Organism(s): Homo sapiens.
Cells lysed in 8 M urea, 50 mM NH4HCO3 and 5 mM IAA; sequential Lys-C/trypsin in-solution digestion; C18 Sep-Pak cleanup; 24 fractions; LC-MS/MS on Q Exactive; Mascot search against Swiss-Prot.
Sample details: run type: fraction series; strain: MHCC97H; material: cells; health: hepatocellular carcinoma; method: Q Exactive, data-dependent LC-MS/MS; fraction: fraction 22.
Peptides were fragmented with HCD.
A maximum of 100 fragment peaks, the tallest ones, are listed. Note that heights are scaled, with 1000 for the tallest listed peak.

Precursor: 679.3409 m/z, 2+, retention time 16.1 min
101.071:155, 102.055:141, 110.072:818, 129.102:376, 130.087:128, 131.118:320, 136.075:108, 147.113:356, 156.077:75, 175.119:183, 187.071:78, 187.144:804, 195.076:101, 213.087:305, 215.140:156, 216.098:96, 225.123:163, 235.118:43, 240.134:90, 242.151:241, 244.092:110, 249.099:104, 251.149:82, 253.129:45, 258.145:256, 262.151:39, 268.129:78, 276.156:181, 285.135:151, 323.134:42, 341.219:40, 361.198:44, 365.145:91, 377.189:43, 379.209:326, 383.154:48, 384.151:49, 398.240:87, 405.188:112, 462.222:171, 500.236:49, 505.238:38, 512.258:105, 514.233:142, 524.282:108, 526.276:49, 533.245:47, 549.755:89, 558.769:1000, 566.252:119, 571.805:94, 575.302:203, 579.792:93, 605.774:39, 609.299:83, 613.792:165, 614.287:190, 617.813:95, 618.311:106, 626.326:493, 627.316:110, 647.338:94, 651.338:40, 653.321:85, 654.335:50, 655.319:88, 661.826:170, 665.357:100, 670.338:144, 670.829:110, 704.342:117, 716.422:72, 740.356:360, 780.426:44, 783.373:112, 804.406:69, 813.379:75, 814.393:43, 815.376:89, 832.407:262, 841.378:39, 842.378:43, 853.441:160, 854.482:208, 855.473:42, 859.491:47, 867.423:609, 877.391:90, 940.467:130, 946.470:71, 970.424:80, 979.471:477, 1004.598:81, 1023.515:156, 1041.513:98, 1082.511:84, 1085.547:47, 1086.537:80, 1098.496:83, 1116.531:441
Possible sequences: {"LQHFQELGEEK": "99%"}
Mods: none | Chemical formula: C60H92N16O20 | Mass error: -0.1 ppm | Share of listed intensity explained: 46% | Neutral mass: 1356.667 Da
Peak labels: 558.769 -> y9^2, 110.072 -> imm(H), 979.471 -> y8, 1116.531 -> y9, 129.102 -> y1-18, 147.113 -> y1, 379.209 -> b3, 832.407 -> y7, 258.145 -> y2-18, 242.151 -> b2, 575.302 -> y5, 614.287 -> y10-17^2, 276.156 -> y2, 462.222 -> y4, 613.792 -> y10-18^2, 225.123 -> b2-17, 101.071 -> imm(Q), 285.135 -> internal-HF, 670.338 -> precursor-18^2, 102.055 -> imm(E), 130.087 -> y1-17, 704.342 -> y6, 783.373 -> b6, 670.829 -> precursor-17^2, 815.376 -> y7-17, 1082.511 -> b9, 187.071 -> internal-GE, 654.335 -> b5, 526.276 -> b4, 533.245 -> b9-17^2, 361.198 -> b3-18, 814.393 -> y7-18